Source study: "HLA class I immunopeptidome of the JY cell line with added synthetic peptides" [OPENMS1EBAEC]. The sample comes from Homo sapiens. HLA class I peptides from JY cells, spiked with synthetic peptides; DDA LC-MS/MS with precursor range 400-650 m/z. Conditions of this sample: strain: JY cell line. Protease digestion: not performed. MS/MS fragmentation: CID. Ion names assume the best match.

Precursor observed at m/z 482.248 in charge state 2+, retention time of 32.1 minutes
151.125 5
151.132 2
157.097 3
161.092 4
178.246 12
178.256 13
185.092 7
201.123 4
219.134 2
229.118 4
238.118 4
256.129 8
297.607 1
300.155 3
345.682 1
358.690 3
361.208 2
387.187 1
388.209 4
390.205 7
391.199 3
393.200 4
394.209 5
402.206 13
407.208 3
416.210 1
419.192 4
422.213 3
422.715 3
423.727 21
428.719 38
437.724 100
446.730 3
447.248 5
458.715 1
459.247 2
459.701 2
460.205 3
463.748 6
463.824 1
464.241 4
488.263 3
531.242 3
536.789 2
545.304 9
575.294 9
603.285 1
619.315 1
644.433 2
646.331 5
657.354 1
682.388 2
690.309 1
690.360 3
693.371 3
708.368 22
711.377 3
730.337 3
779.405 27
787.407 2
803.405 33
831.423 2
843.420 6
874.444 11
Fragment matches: 161.092 -> y2, 545.304 -> y5, 708.368 -> y6, 779.405 -> y7, 390.205 -> y7 2+, 185.092 -> b2, 256.129 -> b3, 419.192 -> b4, 575.294 -> b5, 803.405 -> b7, 402.206 -> b7 2+, 874.444 -> b8, 437.724 -> b8 2+, 690.360 -> y6-H2O, 345.682 -> y6-H2O 2+, 238.118 -> b3-H2O, 393.200 -> b7-H2O 2+, 428.719 -> b8-H2O 2+, 157.097 -> a2, 391.199 -> a4, 201.123 -> int(DL-CO), 229.118 -> int(DL), 300.155 -> int(DLA), 488.263 -> int(PAYR), 603.285 -> int(PAYRD)
ID: SPAYRDLAA - 99%
Mods: none; Chemical formula: C42H66N12O14; Monoisotopic mass: 962.4821 Da; Share of listed intensity explained: 69%; Neutral mass: 962.481 Da; Residues whose order the peaks leave open: S1-P2, D6-L7